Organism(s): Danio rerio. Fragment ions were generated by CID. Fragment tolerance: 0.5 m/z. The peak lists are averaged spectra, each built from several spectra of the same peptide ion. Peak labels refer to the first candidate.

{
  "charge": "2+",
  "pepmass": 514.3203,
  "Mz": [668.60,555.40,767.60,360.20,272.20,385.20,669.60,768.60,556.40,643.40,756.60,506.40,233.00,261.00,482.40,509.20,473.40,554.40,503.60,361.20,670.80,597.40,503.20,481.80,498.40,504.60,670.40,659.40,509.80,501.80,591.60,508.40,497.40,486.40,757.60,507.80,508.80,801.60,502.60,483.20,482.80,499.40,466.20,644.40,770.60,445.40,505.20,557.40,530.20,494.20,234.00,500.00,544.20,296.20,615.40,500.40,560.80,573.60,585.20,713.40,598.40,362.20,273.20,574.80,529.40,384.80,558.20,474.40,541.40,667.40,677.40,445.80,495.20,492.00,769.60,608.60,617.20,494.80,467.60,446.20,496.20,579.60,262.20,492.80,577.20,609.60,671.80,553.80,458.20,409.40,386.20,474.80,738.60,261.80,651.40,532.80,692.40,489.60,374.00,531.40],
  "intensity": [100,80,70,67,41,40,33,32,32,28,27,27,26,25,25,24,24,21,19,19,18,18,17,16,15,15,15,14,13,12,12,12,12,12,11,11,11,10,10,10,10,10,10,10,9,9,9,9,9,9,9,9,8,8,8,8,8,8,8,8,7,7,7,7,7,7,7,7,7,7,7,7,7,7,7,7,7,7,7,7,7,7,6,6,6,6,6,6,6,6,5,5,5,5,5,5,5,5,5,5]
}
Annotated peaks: 272.20 [y2+ +PR], 385.20 [y3+ +L], 498.40 [y4+ +L], 555.40 [y5+ +G], 668.60 [y6+ +L], 767.60 [y7+ +V], 261.00 [b2+ +M[+15.9949]I], 360.20 [b3+ +V], 473.40 [b4+ +L], 530.20 [b5+ +G], 643.40 [b6+ +L], 756.60 [b7+ +L], 361.20 [b3+ isotope], 386.20 [y3+ isotope], 474.40 [b4+ isotope], 556.40 [y5+ isotope], 644.40 [b6+ isotope], 669.60 [y6+ isotope], 757.60 [b7+ isotope], 768.60 [y7+ isotope]
First choice: M[+15.9949]IVLGLLPR (prob. 0.99)
Modifications: oxidation on M1; Monoisotopic mass: 1026.6260 Da; Matched intensity: 47%; Bond coverage: 6 of 8; Order not fixed by the main ion series: M1-I2, P8-R9